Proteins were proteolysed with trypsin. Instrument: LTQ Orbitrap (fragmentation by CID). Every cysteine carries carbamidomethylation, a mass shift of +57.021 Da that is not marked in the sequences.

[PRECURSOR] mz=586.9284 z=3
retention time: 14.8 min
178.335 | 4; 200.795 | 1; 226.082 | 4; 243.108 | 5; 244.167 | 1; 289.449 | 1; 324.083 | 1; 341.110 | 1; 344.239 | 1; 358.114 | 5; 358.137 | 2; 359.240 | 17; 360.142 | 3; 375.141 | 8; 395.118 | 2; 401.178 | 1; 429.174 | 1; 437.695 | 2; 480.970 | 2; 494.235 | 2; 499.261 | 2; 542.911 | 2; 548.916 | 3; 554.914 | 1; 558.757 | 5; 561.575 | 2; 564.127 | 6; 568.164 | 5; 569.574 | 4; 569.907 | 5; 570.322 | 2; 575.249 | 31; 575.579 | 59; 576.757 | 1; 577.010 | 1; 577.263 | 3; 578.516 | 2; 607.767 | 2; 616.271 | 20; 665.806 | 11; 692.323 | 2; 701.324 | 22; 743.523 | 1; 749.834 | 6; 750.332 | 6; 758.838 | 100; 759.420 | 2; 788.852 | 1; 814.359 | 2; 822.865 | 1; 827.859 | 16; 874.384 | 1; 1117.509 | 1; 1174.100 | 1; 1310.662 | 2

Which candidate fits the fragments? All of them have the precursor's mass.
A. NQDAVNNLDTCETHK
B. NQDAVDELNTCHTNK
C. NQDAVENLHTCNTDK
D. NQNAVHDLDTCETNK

It's B: NQDAVDELNTCHTNK. The counts of b and y ions that match are 9 for A, 13 for B, 8 for C and 3 for D.

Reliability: high
Assignments: y(13)++ (758.838), y(12)++ (701.324), y(10)++ (616.271), y(11)++ (665.806), y(13)-NH3++ (750.332), y(13)-H2O++ (749.834), b(2) (243.108), y(9)++ (558.757), b(2)-NH3 (226.082), y(14)+++ (548.916), y(8)++ (494.235), y(7)++ (437.695), b(3) (358.137), y(14)-NH3++ (814.359), y(12)-H2O++ (692.323), y(4) (499.261), b(3)-NH3 (341.110), b(4) (429.174), a(4) (401.178), y(7) (874.384), y(14)++ (822.865)